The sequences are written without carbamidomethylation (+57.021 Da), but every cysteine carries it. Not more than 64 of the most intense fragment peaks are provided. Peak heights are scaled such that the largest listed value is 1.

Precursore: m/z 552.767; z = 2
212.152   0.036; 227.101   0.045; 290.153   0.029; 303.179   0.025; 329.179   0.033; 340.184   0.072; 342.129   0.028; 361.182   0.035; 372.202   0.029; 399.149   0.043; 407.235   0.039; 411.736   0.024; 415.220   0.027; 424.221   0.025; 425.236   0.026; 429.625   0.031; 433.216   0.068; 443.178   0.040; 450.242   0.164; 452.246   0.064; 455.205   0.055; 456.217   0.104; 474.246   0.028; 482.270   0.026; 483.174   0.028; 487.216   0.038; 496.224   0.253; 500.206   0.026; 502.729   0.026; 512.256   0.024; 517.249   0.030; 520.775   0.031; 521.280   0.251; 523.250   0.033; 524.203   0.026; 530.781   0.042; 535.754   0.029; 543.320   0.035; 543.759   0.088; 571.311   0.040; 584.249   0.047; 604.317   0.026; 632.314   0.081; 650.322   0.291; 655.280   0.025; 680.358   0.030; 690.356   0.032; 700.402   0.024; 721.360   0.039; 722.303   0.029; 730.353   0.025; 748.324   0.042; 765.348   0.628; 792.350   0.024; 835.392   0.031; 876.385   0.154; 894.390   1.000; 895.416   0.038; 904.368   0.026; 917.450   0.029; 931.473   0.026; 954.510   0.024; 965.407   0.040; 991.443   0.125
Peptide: unidentified
Neutral mass: 1103.519 Da

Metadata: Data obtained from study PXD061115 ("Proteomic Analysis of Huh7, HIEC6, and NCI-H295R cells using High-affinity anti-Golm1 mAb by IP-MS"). Source organism: Homo sapiens. Experimental condition: strain: HIEC-6; treatment: anti-Golm1 (GP73) antibody pull-down; extract: immunoprecipitation. Enzymatic digestion was performed using trypsin. Mass spectrometer used: Bruker Daltonics timsTOF series.